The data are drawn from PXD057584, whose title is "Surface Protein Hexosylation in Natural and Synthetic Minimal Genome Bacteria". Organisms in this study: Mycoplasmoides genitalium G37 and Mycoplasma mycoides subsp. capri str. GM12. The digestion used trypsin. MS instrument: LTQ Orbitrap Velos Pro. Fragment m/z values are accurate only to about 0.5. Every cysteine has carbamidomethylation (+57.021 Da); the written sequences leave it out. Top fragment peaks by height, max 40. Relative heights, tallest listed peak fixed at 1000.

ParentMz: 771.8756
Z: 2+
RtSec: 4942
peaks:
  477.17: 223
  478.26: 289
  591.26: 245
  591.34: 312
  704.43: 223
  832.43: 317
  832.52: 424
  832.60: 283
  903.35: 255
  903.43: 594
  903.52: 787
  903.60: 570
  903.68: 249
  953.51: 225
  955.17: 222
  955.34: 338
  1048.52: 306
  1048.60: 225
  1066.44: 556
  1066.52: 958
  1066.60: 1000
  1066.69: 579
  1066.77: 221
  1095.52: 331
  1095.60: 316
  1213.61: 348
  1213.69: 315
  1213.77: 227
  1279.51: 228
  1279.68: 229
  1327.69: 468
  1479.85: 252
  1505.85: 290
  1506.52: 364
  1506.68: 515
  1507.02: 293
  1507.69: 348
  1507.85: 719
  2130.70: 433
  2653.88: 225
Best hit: NTNFYAQIIDDTK (near certain)
Modifications: none
Molecular formula: C68H103N17O24
Calculated monoisotopic mass: 1541.7362 Da
From protein: Large ribosomal subunit protein uL18 (rplR, Q6MSP1)
Position in protein: 35-47
Measured neutral mass: 1541.737 Da
Cleavage: one end was not made by the enzyme
Peak labels: 477.17 b4 | 478.26 y4 | 591.34 y5 | 704.43 y6 | 832.52 y7 | 903.52 y8 | 1048.52 b9-17 or y9-18 | 1066.60 y9 | 1213.61 y10 | 1327.69 y11